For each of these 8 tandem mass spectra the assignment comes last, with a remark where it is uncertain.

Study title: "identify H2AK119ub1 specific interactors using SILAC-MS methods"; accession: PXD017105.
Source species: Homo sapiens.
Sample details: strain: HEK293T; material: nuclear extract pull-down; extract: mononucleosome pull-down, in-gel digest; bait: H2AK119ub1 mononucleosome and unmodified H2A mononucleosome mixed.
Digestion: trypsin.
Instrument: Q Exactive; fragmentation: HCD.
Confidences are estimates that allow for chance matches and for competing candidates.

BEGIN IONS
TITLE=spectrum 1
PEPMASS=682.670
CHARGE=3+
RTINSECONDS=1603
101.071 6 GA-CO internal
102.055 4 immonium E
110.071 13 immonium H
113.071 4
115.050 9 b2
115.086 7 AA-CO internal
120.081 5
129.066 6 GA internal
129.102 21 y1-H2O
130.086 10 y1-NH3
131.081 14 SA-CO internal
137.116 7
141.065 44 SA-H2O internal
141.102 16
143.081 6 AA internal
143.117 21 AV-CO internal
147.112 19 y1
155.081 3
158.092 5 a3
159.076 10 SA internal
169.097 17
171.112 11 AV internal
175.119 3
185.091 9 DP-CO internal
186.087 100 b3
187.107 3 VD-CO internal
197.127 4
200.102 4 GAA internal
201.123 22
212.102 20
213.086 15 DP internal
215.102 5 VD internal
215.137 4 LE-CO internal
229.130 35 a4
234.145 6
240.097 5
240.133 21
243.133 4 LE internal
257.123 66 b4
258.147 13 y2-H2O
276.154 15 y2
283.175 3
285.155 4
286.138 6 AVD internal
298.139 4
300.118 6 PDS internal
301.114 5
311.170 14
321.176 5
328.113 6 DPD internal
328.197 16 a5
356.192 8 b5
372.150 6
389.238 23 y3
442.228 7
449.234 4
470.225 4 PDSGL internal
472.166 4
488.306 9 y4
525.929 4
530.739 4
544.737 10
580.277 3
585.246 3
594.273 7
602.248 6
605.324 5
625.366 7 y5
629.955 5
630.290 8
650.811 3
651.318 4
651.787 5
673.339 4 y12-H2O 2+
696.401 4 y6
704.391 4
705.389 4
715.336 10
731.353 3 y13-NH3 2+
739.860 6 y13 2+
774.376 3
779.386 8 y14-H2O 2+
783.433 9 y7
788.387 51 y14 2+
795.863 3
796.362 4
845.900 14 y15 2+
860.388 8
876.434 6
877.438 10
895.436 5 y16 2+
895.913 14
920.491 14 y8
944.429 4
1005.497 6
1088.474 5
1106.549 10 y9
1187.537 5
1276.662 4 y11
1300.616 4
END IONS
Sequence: GGAAVDPDSGLE[+57.0215]HSAHVLEK (70%)
Observed mass: 2044.988 Da

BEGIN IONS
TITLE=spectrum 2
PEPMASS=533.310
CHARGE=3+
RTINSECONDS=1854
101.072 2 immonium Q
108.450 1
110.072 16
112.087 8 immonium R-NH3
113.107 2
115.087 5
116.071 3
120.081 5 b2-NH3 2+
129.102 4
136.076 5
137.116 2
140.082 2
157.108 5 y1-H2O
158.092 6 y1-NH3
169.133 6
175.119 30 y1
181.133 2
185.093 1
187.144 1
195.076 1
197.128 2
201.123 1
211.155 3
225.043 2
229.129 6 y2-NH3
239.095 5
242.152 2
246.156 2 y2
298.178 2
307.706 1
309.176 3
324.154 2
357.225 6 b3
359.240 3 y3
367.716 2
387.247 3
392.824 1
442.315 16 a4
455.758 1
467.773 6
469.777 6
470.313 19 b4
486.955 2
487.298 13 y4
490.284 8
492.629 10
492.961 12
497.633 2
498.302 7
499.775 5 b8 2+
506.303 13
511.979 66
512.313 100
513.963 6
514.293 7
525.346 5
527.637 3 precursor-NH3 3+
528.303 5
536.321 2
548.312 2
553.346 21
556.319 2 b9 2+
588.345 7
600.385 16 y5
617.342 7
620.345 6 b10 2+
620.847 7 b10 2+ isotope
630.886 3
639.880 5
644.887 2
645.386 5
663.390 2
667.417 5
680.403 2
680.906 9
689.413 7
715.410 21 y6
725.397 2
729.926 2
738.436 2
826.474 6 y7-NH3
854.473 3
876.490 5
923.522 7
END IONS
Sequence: RVTIM[+57.0215]PKDIQLAR (45%) or RVTIMPK[+57.0215]DIQLAR (30%)
Observed mass: 1596.908 Da

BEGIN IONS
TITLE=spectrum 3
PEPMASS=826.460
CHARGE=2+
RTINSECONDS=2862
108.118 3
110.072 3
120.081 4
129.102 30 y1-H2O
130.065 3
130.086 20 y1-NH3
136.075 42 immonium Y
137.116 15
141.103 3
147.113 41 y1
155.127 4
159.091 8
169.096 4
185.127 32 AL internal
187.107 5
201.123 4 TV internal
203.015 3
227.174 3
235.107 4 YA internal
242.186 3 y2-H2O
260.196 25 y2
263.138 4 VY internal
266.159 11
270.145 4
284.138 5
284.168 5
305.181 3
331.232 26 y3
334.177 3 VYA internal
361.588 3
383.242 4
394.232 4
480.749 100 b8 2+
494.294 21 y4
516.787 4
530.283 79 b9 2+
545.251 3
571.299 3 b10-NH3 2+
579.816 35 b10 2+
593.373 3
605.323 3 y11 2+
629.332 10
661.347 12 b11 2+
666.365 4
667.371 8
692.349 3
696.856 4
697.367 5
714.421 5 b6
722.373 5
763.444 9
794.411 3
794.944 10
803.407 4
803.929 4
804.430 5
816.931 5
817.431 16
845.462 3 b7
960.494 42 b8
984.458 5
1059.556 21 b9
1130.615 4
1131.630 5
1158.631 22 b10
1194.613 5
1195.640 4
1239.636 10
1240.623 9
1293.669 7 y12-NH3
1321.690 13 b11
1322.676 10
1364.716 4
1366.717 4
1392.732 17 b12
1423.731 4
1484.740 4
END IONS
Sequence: RK[+57.0215]TVTAMDVVYALK (55%) or [+57.0215]-RKTVTAMDVVYALK (10%)
Observed mass: 1650.905 Da

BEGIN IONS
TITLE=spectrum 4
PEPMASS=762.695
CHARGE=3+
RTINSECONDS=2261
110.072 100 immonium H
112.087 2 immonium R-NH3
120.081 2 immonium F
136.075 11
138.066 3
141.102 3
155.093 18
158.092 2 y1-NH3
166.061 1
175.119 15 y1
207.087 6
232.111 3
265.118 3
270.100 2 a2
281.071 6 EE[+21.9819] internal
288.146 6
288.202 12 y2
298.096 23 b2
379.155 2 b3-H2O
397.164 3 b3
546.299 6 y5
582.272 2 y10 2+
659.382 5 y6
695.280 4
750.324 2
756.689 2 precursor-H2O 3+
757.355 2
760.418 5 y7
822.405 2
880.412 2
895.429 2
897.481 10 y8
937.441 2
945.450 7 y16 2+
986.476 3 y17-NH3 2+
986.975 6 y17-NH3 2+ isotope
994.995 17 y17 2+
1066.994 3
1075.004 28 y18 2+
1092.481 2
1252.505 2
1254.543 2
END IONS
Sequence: HC[+57.0215]VTFVLHEEDHTLGNSLR with a sodium ion in place of a proton (+21.982 Da); the site is not settled (90%)
From protein: DNA-directed RNA polymerases I and III subunit RPAC2 (POLR1D, P0DPB6) | Observed mass: 2285.063 Da

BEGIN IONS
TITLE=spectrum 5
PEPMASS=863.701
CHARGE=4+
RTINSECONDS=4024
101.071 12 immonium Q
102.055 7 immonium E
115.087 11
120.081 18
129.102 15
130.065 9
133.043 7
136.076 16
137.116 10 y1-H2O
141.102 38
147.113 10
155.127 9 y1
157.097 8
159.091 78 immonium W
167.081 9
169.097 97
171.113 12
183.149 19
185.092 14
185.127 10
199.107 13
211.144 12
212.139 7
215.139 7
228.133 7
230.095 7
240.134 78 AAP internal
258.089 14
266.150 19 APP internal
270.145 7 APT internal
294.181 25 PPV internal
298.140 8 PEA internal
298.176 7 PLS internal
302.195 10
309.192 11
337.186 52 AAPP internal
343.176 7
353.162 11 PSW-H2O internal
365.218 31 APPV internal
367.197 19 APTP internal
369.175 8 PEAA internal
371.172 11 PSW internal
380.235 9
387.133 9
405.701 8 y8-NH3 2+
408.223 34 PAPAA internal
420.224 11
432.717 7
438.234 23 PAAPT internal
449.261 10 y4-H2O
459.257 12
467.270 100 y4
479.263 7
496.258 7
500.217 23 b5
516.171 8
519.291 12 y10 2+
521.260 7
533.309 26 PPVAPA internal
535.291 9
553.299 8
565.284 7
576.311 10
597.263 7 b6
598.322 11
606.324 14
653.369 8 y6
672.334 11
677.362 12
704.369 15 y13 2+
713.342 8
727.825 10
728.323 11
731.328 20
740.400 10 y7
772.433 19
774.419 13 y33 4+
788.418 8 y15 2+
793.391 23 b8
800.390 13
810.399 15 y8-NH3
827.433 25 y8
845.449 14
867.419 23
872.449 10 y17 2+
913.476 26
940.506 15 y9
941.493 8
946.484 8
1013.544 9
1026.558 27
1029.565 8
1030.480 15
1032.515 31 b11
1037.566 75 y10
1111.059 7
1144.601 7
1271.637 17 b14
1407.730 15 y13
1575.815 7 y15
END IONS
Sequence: MPEAAPPVAPAPAAPTPAAPAPAPSWPLSSSVPSQK[+8.0142] (90%)
PTMs: a heavy SILAC label on K36 | Monoisotopic mass: 3450.7737 Da | From protein: Cellular tumor antigen p53 (TP53, P04637) | Observed mass: 3450.775 Da

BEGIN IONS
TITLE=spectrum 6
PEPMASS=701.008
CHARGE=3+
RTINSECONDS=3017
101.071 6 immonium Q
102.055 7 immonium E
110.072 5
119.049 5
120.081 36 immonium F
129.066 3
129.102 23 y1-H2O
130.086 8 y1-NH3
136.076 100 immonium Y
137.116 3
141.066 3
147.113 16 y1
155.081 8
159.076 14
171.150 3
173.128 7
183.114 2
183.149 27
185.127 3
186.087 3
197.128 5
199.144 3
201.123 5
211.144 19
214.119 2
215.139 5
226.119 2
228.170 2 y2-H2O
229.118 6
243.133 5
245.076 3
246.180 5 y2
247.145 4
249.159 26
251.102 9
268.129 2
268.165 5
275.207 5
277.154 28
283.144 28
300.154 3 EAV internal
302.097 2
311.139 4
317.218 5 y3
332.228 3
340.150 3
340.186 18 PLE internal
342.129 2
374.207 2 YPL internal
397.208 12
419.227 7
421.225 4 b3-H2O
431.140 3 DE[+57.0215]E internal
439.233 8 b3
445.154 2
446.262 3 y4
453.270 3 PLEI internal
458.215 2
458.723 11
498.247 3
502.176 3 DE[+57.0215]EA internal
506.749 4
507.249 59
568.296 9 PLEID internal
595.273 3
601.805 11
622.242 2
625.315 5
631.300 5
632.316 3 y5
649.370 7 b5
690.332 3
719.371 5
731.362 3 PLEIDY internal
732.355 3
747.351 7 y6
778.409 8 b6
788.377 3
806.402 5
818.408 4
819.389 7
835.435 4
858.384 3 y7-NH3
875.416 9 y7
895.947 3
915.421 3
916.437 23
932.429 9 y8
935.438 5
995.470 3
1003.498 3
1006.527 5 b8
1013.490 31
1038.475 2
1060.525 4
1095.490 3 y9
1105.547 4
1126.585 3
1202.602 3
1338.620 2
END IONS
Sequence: KFYPLEIDYGQDE[+57.0215]EAVK (55%) or KFYPLEIDYGQD[+57.0215]EEAVK (15%) or KFYPLEIDYGQDEE[+57.0215]AVK (5%)
Observed mass: 2100.002 Da

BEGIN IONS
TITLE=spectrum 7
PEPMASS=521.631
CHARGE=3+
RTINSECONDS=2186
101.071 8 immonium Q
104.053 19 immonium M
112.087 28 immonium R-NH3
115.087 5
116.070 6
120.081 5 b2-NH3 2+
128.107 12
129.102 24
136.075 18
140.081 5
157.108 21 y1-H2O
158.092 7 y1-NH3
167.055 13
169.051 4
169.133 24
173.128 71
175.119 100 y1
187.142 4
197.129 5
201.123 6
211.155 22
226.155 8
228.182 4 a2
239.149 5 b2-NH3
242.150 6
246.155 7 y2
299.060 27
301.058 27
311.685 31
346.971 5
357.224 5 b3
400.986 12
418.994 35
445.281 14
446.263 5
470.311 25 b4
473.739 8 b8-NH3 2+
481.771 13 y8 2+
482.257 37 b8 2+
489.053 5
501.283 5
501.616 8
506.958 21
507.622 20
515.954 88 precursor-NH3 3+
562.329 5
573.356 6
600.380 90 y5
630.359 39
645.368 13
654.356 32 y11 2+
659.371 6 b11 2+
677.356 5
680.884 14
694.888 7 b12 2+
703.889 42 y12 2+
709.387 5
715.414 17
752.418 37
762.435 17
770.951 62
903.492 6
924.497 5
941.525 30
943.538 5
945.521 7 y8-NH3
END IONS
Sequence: RVTIMPKDIQLAR and a sodium ion in place of a proton (+21.982 Da), position not fixed by the fragments (90%)
Observed mass: 1561.871 Da

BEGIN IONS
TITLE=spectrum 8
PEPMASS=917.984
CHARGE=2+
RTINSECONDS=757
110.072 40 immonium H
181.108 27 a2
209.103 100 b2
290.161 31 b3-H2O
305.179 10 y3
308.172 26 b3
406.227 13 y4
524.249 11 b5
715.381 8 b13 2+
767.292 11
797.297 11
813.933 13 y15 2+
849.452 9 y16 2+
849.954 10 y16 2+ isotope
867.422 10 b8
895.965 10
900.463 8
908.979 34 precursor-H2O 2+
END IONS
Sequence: HAVSEGTK[+57.0215]AVTKYTSAK (20%) or HAVSE[+57.0215]GTKAVTKYTSAK (10%) or HAVSEGTKAVTK[+57.0215]YTSAK (10%)
Observed mass: 1833.953 Da